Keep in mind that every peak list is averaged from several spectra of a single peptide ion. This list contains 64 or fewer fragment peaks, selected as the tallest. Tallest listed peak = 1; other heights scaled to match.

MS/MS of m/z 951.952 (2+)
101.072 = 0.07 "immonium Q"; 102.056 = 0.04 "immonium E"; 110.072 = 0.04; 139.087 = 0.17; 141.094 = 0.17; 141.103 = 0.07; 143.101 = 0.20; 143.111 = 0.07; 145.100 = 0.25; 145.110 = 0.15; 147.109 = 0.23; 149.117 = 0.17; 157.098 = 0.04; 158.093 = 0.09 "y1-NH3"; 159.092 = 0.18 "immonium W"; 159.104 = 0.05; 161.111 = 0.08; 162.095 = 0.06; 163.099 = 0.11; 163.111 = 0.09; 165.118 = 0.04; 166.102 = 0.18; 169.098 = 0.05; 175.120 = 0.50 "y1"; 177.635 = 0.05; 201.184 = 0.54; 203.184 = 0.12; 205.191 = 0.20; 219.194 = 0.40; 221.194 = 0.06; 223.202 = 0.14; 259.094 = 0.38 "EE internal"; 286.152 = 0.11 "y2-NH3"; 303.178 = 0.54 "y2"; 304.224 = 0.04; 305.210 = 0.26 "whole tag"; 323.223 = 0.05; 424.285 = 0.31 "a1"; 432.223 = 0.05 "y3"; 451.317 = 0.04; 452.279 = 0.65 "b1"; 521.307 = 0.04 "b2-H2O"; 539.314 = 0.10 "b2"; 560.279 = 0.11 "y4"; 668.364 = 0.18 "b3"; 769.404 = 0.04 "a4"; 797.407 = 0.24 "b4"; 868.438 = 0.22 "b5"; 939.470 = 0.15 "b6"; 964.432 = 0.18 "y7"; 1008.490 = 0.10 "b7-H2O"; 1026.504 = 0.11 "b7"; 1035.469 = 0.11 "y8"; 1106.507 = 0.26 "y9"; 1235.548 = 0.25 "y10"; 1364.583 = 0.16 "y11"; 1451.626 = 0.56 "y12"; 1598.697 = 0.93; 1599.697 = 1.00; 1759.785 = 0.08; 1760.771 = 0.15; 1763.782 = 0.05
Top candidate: (+304.21)-FSEEAASWMQEQR (high, 99%)
PTMs: an iTRAQ 8-plex tag on the N-terminus
Calculated monoisotopic mass: 1901.8885 Da
From protein: Chaperone SurA (surA, P0ABZ6)
Residues: 406-418
Species: Escherichia coli

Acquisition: Taxonomy: Escherichia coli. Precursors were fragmented using HCD.